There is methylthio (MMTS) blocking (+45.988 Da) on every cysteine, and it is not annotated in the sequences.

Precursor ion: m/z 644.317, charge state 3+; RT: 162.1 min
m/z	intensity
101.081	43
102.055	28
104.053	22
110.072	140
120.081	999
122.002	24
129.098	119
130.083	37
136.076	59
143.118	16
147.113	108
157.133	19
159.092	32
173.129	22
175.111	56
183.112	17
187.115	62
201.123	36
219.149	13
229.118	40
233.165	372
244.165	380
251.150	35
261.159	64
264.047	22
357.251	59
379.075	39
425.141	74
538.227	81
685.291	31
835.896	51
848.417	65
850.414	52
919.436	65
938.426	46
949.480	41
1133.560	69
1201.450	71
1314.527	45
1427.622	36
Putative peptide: FLDGDHLTLADCNLLPK
Match confidence: 99%
Formula: C85H135N21O26S2; Share of listed intensity explained: 72%; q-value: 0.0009; Order not shown by the fragments: F1-L2, D3-H6, T8-L9, A10-L14
Assigned peaks:
110.072: immonium H
120.081: immonium F
147.113: y1
201.123: internal LD-CO
229.118: internal LD
233.165: a2
244.165: y2
251.150: internal HL
261.159: b2
264.047: internal CN
357.251: y3
379.075: internal DCN
425.141: internal DGDH
685.291: b6
835.896: y15++
919.436: y8
1133.560: y10

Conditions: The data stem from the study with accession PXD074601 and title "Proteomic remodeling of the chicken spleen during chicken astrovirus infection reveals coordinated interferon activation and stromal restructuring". Taxonomy: Gallus gallus. The sample: strain: specific-pathogen-free White Leghorn; material: spleen; time: 4 days post-infection. Cleaved with trypsin. MS instrument: Q Exactive.